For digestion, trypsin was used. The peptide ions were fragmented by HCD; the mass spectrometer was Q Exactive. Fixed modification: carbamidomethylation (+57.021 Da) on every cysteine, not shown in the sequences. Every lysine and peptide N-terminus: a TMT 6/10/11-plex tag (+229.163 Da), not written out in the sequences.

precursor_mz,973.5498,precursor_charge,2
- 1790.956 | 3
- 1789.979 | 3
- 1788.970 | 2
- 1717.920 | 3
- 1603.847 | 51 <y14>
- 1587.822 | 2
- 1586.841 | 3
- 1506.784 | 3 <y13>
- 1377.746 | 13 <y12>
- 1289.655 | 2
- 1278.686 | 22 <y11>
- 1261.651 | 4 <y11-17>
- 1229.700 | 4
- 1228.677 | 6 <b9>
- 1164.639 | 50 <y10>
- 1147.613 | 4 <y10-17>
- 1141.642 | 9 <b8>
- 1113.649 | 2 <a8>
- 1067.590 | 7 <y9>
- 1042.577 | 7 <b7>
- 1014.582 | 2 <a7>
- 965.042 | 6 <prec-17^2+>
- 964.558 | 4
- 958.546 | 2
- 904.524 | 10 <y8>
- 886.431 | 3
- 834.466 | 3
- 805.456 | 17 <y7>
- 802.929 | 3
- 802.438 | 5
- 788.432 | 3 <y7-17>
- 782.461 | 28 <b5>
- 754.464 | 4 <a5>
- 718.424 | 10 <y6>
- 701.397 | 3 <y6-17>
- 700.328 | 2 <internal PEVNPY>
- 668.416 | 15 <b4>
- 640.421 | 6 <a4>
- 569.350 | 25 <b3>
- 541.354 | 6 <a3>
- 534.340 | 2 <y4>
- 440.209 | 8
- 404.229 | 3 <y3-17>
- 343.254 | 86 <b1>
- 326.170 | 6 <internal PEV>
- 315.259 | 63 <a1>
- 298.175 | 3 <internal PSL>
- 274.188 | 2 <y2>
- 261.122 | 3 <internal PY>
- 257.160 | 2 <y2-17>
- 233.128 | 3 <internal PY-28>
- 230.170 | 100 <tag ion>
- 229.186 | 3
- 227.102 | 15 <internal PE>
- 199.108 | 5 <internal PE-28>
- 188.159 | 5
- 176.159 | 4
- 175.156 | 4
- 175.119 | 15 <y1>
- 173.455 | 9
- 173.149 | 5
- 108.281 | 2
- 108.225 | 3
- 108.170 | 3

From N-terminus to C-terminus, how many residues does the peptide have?
15 residues long.

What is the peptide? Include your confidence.
LPEVNPYVSPSLFVR
Chance of being right: 0.99

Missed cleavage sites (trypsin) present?
None were missed.

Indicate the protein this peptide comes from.
Red chlorophyll catabolite reductase, chloroplastic (RCCR, Q8LDU4), residues 201 to 215; number of other genes with the same peptide: 2.

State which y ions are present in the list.
y1, y2, y4, y6, y7, y8, y9, y10, y11, y12, y13 and y14.